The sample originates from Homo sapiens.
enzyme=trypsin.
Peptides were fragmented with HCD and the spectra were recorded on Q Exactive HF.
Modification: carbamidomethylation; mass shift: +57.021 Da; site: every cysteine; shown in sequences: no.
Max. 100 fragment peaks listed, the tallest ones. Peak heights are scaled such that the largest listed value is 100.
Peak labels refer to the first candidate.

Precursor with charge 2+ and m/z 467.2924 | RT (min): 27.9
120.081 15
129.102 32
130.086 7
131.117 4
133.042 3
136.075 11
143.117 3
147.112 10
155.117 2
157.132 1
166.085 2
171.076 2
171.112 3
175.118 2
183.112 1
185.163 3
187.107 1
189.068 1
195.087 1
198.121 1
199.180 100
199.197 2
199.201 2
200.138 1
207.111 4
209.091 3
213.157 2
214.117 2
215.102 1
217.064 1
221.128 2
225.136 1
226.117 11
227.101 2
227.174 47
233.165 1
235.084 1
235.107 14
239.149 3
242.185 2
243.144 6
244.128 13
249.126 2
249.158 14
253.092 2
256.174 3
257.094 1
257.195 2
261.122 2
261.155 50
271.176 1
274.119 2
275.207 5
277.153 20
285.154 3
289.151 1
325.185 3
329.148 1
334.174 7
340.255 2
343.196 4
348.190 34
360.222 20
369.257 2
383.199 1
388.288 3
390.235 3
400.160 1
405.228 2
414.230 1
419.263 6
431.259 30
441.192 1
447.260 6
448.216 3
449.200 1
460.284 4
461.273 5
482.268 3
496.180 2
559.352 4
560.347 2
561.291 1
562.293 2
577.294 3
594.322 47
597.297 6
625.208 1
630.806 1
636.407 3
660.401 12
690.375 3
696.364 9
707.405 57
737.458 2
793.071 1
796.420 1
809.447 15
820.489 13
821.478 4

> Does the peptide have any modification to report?
No, nothing to report.

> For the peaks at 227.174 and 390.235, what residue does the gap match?
With a residue mass of 163.063, tyrosine (Y) matches the gap of 163.061.

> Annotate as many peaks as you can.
[(129.102, "y1-18"), (130.086, "y1-17"), (136.075, "immonium Y"), (143.117, "internal-GL-28"), (147.112, "y1"), (171.112, "internal-GL"), (187.107, "y2-17"), (199.180, "a2"), (227.174, "b2"), (243.144, "y3-18"), (244.128, "y3-17"), (249.158, "internal-LY-28"), (261.155, "y3"), (277.153, "internal-LY"), (334.174, "internal-LYG"), (390.235, "b3"), (419.263, "a4"), (447.260, "b4"), (560.347, "b5"), (690.375, "y7-17"), (707.405, "y7"), (820.489, "y8")]

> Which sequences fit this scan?
LLYGLLGGK, firm

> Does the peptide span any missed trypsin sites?
No, none.